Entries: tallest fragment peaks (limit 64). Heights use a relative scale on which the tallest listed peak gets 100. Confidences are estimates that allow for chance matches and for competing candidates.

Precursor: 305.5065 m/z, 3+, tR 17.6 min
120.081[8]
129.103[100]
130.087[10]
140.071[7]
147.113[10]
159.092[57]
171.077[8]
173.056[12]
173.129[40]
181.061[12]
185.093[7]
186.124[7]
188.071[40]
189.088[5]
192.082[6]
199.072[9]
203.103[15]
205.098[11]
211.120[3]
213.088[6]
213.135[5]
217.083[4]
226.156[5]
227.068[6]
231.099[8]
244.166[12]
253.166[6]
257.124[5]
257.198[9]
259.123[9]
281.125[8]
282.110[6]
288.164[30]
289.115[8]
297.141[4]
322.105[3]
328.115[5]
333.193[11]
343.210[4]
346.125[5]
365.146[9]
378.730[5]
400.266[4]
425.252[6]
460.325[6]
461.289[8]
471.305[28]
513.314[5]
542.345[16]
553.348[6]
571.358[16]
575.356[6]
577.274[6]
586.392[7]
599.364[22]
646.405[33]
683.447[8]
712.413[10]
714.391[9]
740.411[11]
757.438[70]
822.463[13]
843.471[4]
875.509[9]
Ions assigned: y1+ +K = 147.113, y2+ +P = 244.166, y3+ +R = 400.266, y4+ +A = 471.305, y5+ +A = 542.345, y6+ +G = 599.364, y7+ +D = 714.391, y1-H2O+ = 129.103, y1-NH3+ = 130.087, y2-H2O+ = 226.156, a2+ = 173.129
Candidate: SLDGAARPK
Confidence: firm, 99%
Monoisotopic mass: 913.4981 Da
Error: -0.5 ppm
Intensity explained: 30%
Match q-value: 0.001
Observed mass: 913.498 Da
Stretches of unproven order: S1-L2

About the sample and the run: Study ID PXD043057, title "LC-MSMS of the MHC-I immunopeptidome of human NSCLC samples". The analysed material came from Homo sapiens. Experimental condition: material: lung tumor tissue; clinical group: non-small cell lung carcinoma; extract: MHC class I immunoprecipitation (W6/32), eluted peptides. Measurement was carried out with no protease digestion. Instrument used: orbitrap.